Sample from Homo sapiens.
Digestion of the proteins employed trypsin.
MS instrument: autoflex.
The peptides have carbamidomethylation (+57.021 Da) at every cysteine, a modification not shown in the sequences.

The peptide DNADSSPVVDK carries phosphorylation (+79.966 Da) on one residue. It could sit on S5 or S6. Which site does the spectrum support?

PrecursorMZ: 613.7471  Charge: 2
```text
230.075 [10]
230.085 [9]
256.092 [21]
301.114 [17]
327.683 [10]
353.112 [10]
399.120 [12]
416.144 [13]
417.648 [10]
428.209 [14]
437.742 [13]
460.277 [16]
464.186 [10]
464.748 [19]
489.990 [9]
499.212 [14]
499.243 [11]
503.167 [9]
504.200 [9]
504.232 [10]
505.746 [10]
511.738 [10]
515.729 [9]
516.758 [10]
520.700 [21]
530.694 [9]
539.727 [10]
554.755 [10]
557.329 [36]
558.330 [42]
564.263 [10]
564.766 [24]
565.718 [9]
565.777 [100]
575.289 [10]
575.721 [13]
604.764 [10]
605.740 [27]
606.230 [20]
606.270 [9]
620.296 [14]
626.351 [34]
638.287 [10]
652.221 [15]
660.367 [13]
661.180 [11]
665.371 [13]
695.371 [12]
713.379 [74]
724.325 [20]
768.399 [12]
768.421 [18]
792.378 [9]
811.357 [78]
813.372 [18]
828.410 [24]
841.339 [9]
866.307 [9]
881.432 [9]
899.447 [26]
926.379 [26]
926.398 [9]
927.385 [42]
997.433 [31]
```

S6 accounts for b5 at 503.167 and y6 at 724.325, which S5 cannot do. Assigned site S6: DNADSS(ph)PVVDK.

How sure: confident
Peak labels: 230.075 is b2; 301.114 is b3; 399.120 is b4-NH3; 416.144 is b4; 460.277 is y4; 499.212 is y9++; 503.167 is b5; 557.329 is y5; 564.766 is precursor-H3PO4++; 626.351 is y6-H3PO4; 713.379 is y7-H3PO4; 724.325 is y6; 811.357 is y7; 828.410 is y8-H3PO4; 866.307 is b8; 899.447 is y9-H3PO4; 926.379 is y8; 997.433 is y9